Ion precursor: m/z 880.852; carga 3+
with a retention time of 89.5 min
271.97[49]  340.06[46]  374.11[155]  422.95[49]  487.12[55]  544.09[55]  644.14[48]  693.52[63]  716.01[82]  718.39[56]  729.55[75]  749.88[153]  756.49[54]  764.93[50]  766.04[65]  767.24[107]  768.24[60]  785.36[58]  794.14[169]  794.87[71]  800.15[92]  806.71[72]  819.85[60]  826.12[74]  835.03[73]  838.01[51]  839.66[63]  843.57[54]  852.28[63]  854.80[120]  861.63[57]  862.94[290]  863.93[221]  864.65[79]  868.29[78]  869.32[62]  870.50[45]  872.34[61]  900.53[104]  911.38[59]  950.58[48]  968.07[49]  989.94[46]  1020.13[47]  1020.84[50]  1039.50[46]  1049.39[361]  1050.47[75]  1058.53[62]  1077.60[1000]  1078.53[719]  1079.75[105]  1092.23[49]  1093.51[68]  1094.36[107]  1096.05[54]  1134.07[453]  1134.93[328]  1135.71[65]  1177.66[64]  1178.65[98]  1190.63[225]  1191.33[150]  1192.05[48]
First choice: FLILGGGSLLAYVSATAPPDVLPIKK (good, 90%)
Modified residues: none | Elemental formula: C126H206N28O33 | Calculated monoisotopic mass: 2639.5302 Da | Explained intensity: 34% | Backbone bonds with an ion: 7 of 25 | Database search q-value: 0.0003 | Measured neutral mass: 2639.534 Da | Stretches of unproven order: F1-L2, L4-G5, G6-A11, V13-A15, A17-K26
Peak labels: [(374.11, "b(3)"), (718.39, "y(14)^2"), (794.14, "y(24)^3"), (800.15, "y(15)^2"), (1049.39, "y(21)^2"), (1077.60, "y(10)"), (1134.07, "y(23)^2"), (1178.65, "y(11)"), (1190.63, "y(24)^2")]

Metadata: For digestion, trypsin was used. Fragmentation used: CID. Fragment tolerance: 0.5 m/z.